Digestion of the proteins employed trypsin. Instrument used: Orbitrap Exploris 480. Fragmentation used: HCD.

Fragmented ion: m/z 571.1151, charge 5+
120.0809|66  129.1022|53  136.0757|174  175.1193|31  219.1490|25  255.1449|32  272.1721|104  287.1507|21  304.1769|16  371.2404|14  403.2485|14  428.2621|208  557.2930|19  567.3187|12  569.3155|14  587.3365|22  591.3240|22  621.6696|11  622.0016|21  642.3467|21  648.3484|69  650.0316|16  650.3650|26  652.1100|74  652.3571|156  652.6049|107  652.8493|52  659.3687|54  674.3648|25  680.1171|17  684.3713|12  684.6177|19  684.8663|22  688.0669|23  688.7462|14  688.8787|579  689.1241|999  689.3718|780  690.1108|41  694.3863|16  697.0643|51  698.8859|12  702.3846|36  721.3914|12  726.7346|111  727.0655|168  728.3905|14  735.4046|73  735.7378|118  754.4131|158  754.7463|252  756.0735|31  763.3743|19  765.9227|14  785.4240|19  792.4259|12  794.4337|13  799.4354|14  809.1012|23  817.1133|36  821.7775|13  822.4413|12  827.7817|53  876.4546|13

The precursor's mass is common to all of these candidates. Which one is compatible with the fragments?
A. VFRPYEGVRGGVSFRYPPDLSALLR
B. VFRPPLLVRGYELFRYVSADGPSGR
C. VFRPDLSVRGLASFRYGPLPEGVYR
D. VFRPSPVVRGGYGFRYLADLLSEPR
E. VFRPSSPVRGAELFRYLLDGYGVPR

Option E: VFRPSSPVRGAELFRYLLDGYGVPR.

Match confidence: confident
Assignments:
ion	m/z
imm. F	120.0809
imm. Y	136.0757
y1	175.1193
a2	219.1490
y2-NH3	255.1449
y2	272.1721
y3	371.2404
b3	403.2485
y4	428.2621
b15+++	567.3187
b5-H2O	569.3155
b5	587.3365
y5	591.3240
b16+++	621.6696
b16+++ isotope	622.0016
b12++	642.3467
y6	648.3484
b17+++	659.3687
b6	674.3648
y18+++	694.3863
b18+++	697.0643
b13++	698.8859
y19+++	726.7346
y19+++ isotope	727.0655
y12++	728.3905
b19+++	735.4046
b19+++ isotope	735.7378
b20+++	754.4131
b20+++ isotope	754.7463
y7	763.3743
y22+++	817.1133
b22+++	827.7817
y8	876.4546